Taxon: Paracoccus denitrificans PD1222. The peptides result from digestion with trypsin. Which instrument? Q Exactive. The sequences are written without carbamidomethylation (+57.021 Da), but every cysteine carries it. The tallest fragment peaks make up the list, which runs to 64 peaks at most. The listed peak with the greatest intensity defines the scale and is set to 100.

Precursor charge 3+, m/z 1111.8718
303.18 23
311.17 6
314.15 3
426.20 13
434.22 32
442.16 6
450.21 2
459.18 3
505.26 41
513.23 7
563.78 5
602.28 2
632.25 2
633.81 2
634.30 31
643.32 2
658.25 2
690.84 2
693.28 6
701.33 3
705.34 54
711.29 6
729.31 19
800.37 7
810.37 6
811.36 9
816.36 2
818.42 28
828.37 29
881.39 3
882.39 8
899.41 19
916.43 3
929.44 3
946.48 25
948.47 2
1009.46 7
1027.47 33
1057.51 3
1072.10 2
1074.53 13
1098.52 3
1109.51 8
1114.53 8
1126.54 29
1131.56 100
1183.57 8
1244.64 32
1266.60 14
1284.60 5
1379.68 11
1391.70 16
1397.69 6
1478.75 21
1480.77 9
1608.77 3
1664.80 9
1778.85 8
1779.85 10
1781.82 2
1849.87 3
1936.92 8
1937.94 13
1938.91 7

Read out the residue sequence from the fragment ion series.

The precursor's neutral mass is 3332.594 Da, given m/z 1111.8718 and charge 3+.

Here is the y series, read from the C-terminus and starting from water plus a proton (19.018):
y2 303.18: +284.16 = a gap (could be Q + R, in either order)
y3 434.22: +131.04 = M
y4 505.26: +71.04 = A
y5 634.30: +129.04 = E
y6 705.34: +71.04 = A
y7 818.42: +113.08 = L/I
y8 946.48: +128.06 = Q
y9 1074.53: +128.05 = Q
y10 1131.56: +57.03 = G
y11 1244.64: +113.08 = L/I
y12 1391.70: +147.06 = F
y? 1664.80: +273.10 = a gap (could be C(+57.02) + L/I, or S + W, in either order)
y? 1778.85: +114.05 = N
y? 1849.87: +71.02 = A
y? 1936.92: +87.05 = S
Final y -> MH+: 1396.68 = a stretch that the mass alone does not identify

For the b series, read from the N-terminus and start from a proton (1.007):
b? 311.17: +310.16 = a stretch that the mass alone does not identify
b? 426.20: +115.03 = D
b? 513.23: +87.03 = S
b? 729.31: +216.08 = a gap (could be D + T, or E + S, in either order)
b? 828.37: +99.06 = V
b? 899.41: +71.04 = A
b? 1027.47: +128.06 = Q
b? 1126.54: +99.07 = V
b? 1183.57: +57.03 = G
b? 1284.60: +101.03 = T
b? 1397.69: +113.09 = L/I

Combined: <gap 310.16>DS<gap 216.08>VAQVGTLSAN<gap 273.10>FLGQQLAEAM<gap 284.16>. These steps give only the mass of each gap. Leu and Ile weigh the same, so both are written L.

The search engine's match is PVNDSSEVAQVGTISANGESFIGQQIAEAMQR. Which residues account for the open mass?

310.16: PVN, 310.164 by calculation
216.08: SE, 216.075 by calculation
273.10: GES, 273.096 by calculation
284.16: QR, 284.160 by calculation
Its calculated mass is 3332.594 Da, and the precursor gives 3332.594.

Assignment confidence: high, 99%
Peak annotations:
y10 1131.56
y6 705.34
y4 505.26
b10 1027.47
y3 434.22
y11 1244.64
y5 634.30
b11 1126.54
b8 828.37
y7 818.42
y8 946.48
y2 303.18
y13 1478.75
b7 729.31
b9 899.41
y12 1391.70
b13-18 1266.60
b4 426.20
y9 1074.53
b14-18 1379.68
y16 M+1 1779.85
b8-17 811.36
y15 1664.80
b12 1183.57
y18 1936.92
y16 1778.85
y10-17 1114.53
b9-17 882.39
b11-17 1109.51
b10-18 1009.46
b5 513.23
b3 311.17
b7-18 711.29
b8-18 810.37
b14 1397.69
b13 1284.60
y17-18^2+ 916.43
internal-GQQ 314.15
y17 1849.87
b9-18 881.39
y8-17 929.44
y9-17 1057.51